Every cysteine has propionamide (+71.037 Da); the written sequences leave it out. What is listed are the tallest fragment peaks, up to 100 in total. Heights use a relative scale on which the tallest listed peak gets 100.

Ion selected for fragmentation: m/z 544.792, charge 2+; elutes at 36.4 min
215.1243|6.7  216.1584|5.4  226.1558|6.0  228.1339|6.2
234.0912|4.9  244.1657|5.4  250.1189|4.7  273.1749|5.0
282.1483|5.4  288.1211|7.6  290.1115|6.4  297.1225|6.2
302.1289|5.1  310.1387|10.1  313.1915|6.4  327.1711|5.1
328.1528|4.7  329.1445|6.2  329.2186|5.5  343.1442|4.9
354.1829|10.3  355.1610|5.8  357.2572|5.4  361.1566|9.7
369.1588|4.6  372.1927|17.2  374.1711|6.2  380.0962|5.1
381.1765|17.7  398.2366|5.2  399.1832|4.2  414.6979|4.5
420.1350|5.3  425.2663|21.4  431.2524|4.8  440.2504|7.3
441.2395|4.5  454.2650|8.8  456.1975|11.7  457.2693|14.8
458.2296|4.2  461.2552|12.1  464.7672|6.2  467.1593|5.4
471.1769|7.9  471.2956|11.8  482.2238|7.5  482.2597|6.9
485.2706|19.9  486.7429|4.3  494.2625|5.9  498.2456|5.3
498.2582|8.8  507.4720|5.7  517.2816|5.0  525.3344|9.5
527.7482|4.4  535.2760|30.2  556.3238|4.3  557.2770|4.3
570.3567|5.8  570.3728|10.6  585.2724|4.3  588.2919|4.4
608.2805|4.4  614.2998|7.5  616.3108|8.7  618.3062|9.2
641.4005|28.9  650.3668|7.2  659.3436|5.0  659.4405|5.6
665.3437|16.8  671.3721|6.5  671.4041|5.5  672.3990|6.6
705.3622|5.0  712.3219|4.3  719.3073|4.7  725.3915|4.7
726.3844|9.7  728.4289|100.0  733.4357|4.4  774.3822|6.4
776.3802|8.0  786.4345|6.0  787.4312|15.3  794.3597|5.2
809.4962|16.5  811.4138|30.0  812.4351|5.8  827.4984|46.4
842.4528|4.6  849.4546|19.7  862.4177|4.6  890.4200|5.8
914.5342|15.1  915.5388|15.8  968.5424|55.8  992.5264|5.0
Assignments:
  244.17 y2 +PK
  471.30 y4 +NL
  570.36 y5 +V
  641.40 y6 +A
  728.43 y7 +S
  827.50 y8 +V
  914.53 y9 +S
  361.16 b3 +CSV
  226.16 y2-H2O
  454.27 y4-NH3
  809.50 y8-H2O
  343.14 b3-H2O
  234.09 a2
  915.54 y9 isotope
Interpretation: CSVSAVNLPK
Probability: 0.99
Modified residues: only the fixed ones
Formula: C46H81N13O15S
Calculated monoisotopic mass: 1087.5696 Da
Intensity explained: 28%
Bonds covered: 7 of 9
Protein's organism: Homo sapiens
Precursor neutral mass: 1087.569 Da

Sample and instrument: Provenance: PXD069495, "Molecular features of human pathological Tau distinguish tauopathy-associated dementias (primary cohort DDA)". Material from Homo sapiens was analysed. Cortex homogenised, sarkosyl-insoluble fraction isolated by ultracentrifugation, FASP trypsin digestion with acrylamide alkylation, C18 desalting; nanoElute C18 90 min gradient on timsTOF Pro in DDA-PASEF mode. Recorded for this sample: material: cerebral cortex; clinical group: chronic traumatic encephalopathy; extract: sarkosyl-insoluble fraction. Digest: trypsin. The mass spectrometer was timsTOF Pro.